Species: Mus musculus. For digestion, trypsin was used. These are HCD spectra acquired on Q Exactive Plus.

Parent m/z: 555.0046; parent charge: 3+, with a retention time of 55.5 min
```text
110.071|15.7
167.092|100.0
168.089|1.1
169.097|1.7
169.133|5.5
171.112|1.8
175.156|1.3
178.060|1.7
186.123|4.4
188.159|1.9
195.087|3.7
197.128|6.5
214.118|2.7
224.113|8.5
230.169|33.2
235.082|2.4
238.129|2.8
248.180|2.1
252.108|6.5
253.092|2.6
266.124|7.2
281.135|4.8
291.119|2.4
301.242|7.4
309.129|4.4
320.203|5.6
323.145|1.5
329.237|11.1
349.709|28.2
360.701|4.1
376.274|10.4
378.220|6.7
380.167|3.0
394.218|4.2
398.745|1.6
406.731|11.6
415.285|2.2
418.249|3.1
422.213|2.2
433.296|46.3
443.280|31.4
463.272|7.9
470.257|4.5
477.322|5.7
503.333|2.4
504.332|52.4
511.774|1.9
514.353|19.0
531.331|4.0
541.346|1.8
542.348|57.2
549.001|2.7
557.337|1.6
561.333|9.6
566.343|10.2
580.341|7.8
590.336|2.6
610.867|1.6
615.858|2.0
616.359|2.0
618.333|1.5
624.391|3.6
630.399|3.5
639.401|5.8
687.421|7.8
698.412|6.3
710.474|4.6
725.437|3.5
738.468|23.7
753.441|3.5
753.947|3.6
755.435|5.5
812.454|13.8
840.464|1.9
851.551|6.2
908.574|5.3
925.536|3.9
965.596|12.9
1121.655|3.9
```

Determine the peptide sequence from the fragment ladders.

For precursor m/z 555.0046 and charge 3+: neutral mass 1661.992 Da.

The y series is read from the C-terminus and starts from water plus a proton (19.018):
y1 376.274: +357.256 = K(+229.16)
y2 433.296: +57.022 = G
y3 504.332: +71.036 = A
y4 698.412: +194.080 = H(+57.02)
y5 755.435: +57.023 = G
y6 812.454: +57.019 = G
y7 925.536: +113.082 = L/I
y9 1121.655: +196.119 = a gap consistent with P + V
Going from the last y ion to the whole peptide (MH+): 541.34 = a stretch of undetermined residues

b series (read from the N-terminus; start 1.007, a proton):
b1 329.237: +328.230 = V with the terminal +229.16
b2 443.280: +114.043 = N
b3 542.348: +99.068 = V
b4 639.401: +97.053 = P
b5 738.468: +99.067 = V
b6 851.551: +113.083 = L/I
b7 908.574: +57.023 = G
b8 965.596: +57.022 = G

The peptide comes out as [TMT6plex]-VNVPVIGGH[Carbamidomethyl]AGK[TMT6plex], calculated mass 1661.998 Da. Note that the steps do not separate L from I.

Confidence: high
Fragment ions: imm H at 110.071; int(VP-28) at 169.133; int(IG) at 171.112; int(NV-28) at 186.123; int(VP) at 197.128; int(NV) at 214.118; int(GH[Carbamidomethyl]-28) at 224.113; intact tag at 230.169; int(H[Carbamidomethyl]A-28) at 238.129; int(GH[Carbamidomethyl]) at 252.108; int(H[Carbamidomethyl]A) at 266.124; a1 at 301.242; int(GGH[Carbamidomethyl]) at 309.129; int(GH[Carbamidomethyl]A) at 323.145; b1 at 329.237; y4^2+ at 349.709; y1 at 376.274; y5^2+ at 378.220; int(GGH[Carbamidomethyl]A) at 380.167; y6^2+ at 406.731; a2 at 415.285; int(IGGH[Carbamidomethyl]) at 422.213; y2 at 433.296; b2 at 443.280; y7^2+ at 463.272; y3 at 504.332; a3 at 514.353; b3 at 542.348; parent-18^3+ at 549.001; y9^2+ at 561.333; b9^2+ at 580.341; y10^2+ at 610.867; b10^2+ at 615.858; b10^2+ isotope at 616.359; int(PVIGGH[Carbamidomethyl]) at 618.333; b4 at 639.401; y4 at 698.412; a5 at 710.474; b5 at 738.468; y5 at 755.435; y6 at 812.454; b6 at 851.551; b7 at 908.574; y7 at 925.536; b8 at 965.596; y9 at 1121.655